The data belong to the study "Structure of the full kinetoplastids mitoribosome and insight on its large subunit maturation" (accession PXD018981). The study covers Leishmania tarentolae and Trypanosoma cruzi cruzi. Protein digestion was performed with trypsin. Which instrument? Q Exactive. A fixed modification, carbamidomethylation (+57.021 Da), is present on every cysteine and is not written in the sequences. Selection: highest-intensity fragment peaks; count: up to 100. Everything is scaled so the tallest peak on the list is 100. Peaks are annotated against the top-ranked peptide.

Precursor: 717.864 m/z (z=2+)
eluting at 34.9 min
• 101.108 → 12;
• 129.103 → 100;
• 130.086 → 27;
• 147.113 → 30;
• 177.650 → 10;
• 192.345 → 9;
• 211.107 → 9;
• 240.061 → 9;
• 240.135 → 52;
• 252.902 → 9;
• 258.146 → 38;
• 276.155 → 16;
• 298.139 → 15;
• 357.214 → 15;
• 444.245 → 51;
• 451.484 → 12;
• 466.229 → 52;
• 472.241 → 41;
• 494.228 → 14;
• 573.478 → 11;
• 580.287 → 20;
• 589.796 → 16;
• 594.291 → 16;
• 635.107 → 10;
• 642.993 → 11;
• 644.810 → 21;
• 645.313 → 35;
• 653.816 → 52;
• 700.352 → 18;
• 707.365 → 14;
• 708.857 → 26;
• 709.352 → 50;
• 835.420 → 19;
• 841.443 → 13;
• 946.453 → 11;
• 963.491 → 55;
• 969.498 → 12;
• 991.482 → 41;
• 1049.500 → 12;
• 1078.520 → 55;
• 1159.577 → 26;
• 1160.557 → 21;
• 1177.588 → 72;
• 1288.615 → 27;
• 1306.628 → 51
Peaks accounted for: y(1)-H2O 129.103, y(10) 1177.588, y(8) 963.491, y(9) 1078.520, y(11)²⁺ 653.816, y(4) 466.229, b(2)-H2O 240.135, a(4) 444.245, y(11) 1306.628, p-NH3²⁺ 709.352, b(4) 472.241, b(2) 258.146, y(11)-NH3²⁺ 645.313, y(1) 147.113, y(1)-NH3 130.086, b(11) 1288.615, y(10)-H2O 1159.577, p-H2O²⁺ 708.857, b(11)²⁺ 644.810, y(10)-NH3 1160.557, y(10)-H2O²⁺ 580.287, y(7) 835.420, y(5) 594.291, b(3) 357.214, y(2) 298.139, y(6) 707.365, b(7) 841.443, b(8) 969.498, a(1) 101.108, y(8)-NH3 946.453
Candidate sequences:
1) KEVDQQLQPAEK and a sodium ion in place of a proton (+21.982 Da), position not fixed by the fragments (probable)